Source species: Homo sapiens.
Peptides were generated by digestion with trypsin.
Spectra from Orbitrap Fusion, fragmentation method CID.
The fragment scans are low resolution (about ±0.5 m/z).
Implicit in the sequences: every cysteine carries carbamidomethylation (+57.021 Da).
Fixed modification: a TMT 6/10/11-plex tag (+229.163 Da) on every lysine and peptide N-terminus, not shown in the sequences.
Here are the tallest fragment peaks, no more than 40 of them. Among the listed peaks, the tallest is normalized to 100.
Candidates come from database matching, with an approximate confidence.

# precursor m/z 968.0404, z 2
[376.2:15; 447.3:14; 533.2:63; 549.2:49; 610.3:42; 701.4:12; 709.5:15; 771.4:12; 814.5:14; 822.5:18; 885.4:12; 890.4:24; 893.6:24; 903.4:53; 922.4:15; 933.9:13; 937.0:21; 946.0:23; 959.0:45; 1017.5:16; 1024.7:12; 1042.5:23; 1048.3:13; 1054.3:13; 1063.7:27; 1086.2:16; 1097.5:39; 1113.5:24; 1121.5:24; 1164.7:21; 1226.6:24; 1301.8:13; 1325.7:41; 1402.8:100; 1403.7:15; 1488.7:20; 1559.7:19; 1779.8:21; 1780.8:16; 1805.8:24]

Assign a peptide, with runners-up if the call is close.
MGDTHTGLALVYAK (almost certain, 99%)

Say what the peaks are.
376.2 y(1), 447.3 y(2), 610.3 y(3), 709.5 y(4), 822.5 y(5), 893.6 y(6), 1063.7 y(8), 1164.7 y(9), 1301.8 y(10), 1402.8 y(11), 533.2 b(3), 771.4 b(5), 1042.5 b(8), 1113.5 b(9), 1226.6 b(10), 1325.7 b(11), 1488.7 b(12), 1559.7 b(13), 959.0 precursor-H2O++, 1403.7 y(11) isotope

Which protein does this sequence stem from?
von Willebrand factor A domain-containing protein 1 (VWA1, Q6PCB0), residues 108 to 121.